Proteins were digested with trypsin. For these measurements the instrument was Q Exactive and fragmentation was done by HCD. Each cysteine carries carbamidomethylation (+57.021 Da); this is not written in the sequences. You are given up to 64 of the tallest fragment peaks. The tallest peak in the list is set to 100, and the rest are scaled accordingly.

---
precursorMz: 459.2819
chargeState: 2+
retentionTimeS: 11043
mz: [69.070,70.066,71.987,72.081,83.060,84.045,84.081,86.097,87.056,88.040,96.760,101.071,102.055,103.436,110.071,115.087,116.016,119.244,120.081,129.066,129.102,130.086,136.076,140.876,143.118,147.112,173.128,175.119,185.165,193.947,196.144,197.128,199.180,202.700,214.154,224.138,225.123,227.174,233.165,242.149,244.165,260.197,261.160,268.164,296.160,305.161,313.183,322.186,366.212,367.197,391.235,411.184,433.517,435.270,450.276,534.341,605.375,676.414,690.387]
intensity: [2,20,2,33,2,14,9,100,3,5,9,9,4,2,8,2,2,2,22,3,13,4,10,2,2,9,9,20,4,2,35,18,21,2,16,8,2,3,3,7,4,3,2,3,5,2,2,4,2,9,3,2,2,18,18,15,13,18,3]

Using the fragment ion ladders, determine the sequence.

With a charge of 2+, the precursor at m/z 459.2819 amounts to 916.549 Da as a neutral molecule.

y ladder, read from the C-terminal end, beginning with water plus a proton (19.018):
y1 175.119: +156.101 = R
y2 322.186: +147.067 = F
y3 435.270: +113.084 = L/I
y4 534.341: +99.071 = V
y5 605.375: +71.034 = A
y6 676.414: +71.039 = A
MH+ - last y ion: 241.14 = a mass that would fit L/I + Q

Here is the b series, read from the N-terminus and starting from a proton (1.007):
b2 242.149: +241.142 = a mass that would fit L/I + Q
b3 313.183: +71.034 = A

From these steps alone: (241.142 Da)AAVLFR. Any L could be I.

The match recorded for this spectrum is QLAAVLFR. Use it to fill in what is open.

- QL: calculated 241.143, observed 241.142
The peptide's calculated mass is 916.549 Da.

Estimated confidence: firm, 99%
Assignments: y1 = 175.119; y2 = 322.186; y3 = 435.270; y4 = 534.341; y5 = 605.375; y6 = 676.414; b2 = 242.149; b3 = 313.183; y2-NH3 = 305.161; b2-H2O = 224.138; b2-NH3 = 225.123; b3-NH3 = 296.160; b4-H2O = 366.212; b4-NH3 = 367.197; a1 = 101.071; a2 = 214.154; precursor-H2O^2+ = 450.276; LF-CO internal = 233.165; LF internal = 261.160; Imm-V = 72.081; Imm-Q-NH3 = 84.045; Imm-L/I = 86.097; Imm-F = 120.081